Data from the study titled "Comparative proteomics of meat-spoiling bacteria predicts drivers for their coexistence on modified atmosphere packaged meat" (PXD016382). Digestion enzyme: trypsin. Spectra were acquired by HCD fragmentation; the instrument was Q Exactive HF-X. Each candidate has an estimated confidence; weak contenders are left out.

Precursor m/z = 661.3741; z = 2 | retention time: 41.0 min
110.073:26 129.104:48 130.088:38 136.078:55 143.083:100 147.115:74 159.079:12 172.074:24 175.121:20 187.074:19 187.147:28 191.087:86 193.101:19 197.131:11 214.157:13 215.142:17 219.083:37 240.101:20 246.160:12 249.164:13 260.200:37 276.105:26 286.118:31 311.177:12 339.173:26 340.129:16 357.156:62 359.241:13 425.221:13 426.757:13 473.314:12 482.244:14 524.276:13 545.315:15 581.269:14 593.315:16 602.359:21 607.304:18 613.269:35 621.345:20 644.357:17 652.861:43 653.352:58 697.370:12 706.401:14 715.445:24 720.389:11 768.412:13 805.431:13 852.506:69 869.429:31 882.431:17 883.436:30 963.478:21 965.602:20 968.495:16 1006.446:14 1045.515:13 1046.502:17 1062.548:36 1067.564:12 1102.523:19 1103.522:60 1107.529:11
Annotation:
ion	m/z
y1+ +K	147.115
y2+ +I	260.200
y4+ +NV	473.314
y5+ +E	602.359
y6+ +I	715.445
y7+ +H	852.506
y7++	426.757
b2+ +NG	172.074
b3+ +N	286.118
b4+ +A	357.156
b6+ +IH	607.304
b7+ +I	720.389
b8++ +E	425.221
b9+ +N	963.478
b9++	482.244
b10+ +V	1062.548
y1-H2O+	129.104
y1-NH3+	130.088
b4-NH3+	340.129
b10-NH3+	1045.515
precursor-NH3++	652.861
immonium H	110.073
Rank 1: NGNAIHIENVIK
Confidence: confident, 99%
Modifications: none | Formula: C57H96N18O18 | Mass error: +14.1 ppm | Intensity explained: 39% | Bonds covered: 10 of 11 | Species: Carnobacterium maltaromaticum | Precursor neutral mass: 1320.734 Da | Residues the ladder does not order: N1-G2
Likely interfering peptide: SMGYDATATFEK [z=2] - b2+ 219.083, b3+ 276.105, y4+ 524.276, y8+ 882.431, y10+ 1102.523